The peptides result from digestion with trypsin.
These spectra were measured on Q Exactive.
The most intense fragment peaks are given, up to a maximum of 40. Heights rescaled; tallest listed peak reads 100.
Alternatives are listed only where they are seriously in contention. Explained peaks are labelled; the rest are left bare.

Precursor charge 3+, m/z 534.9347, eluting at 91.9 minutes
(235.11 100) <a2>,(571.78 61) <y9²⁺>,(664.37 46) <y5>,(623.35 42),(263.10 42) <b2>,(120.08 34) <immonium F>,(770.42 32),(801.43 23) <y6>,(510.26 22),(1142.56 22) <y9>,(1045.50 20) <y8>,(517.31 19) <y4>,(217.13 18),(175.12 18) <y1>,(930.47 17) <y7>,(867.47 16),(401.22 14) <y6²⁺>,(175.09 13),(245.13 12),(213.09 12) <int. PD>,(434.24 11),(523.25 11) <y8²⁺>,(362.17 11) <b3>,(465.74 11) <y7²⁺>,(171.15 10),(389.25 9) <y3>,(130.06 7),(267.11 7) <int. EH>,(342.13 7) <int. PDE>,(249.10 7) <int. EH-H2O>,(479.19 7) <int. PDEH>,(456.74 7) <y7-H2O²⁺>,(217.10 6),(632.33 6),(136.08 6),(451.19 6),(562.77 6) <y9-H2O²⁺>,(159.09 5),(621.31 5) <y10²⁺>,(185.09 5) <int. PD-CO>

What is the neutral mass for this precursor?
1601.782 Da, i.e. (m/z − 1.00728) × 3.

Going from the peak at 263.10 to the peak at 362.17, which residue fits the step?
The distance between the peaks is 99.07, which fits the residue mass of valine (V), 99.07.

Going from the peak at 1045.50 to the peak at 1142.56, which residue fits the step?
Observed 97.06, residue mass 97.05, matched to proline (P).

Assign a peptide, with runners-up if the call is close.
DFVVPDEHFQTIR
Certainty: 99%

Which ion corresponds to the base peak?
The peak at m/z 235.11 is a2: the first 2 residues (DF), charge 1+, minus CO.

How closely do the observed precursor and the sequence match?
Since the calculated m/z is 534.9352, the error works out to -1.0 ppm.